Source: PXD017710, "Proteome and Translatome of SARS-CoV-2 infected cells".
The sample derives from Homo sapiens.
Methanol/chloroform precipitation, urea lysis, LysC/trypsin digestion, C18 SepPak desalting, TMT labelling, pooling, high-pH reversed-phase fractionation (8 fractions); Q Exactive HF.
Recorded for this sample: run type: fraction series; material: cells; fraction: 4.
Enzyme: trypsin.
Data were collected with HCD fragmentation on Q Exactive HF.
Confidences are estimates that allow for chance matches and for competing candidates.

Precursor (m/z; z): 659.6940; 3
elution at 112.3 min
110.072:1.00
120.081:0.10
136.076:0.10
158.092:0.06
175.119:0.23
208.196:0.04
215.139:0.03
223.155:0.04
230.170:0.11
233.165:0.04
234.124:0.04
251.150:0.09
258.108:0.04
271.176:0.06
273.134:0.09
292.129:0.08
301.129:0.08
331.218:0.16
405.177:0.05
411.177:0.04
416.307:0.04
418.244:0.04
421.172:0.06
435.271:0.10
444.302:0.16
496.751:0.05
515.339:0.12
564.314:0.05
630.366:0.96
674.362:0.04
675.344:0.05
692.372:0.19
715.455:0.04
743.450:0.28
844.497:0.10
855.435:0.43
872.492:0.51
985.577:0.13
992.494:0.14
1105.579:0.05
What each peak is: 175.119 -> y1 +R | 435.271 -> y3 +FI | 564.314 -> y4 +E | 692.372 -> y5 +Q | 855.435 -> y6 +Y | 992.494 -> y7 +H | 496.751 -> y7 2+ | 1105.579 -> y8 +L | 674.362 -> y10 2+ +LE | 331.218 -> b1 +[TMT6plex]-T | 444.302 -> b2 +I | 515.339 -> b3 +A | 630.366 -> b4 +D | 743.450 -> b5 +L | 872.492 -> b6 +E | 985.577 -> b7 +L | 158.092 -> y1-NH3 | 271.176 -> y2-NH3 | 418.244 -> y3-NH3 | 675.344 -> y5-NH3 | 416.307 -> a2 | 715.455 -> a5 | 844.497 -> a6 | 223.155 -> LH-CO internal | 251.150 -> LH internal | 258.108 -> QE internal | 273.134 -> HY-CO internal | 292.129 -> YQ internal | 301.129 -> HY internal | 405.177 -> QEF internal | 421.172 -> YQE internal | 110.072 -> immonium H | 120.081 -> immonium F | 136.076 -> immonium Y | 230.170 -> cleaved tag
Suggested sequence: [TMT6plex]-TIADLELHYQEFIR (confidence 99%)
PTMs: a TMT 6/10/11-plex tag on the N-terminus
Calculated mass: 1976.0570 Da
Precursor error: +1.6 ppm
Matched intensity: 97%
Backbone bonds with an ion: 12 of 13
From protein: Desmoplakin (DSP, P15924)
Measured neutral mass: 1976.060 Da
Residues whose order the peaks leave open: F12-I13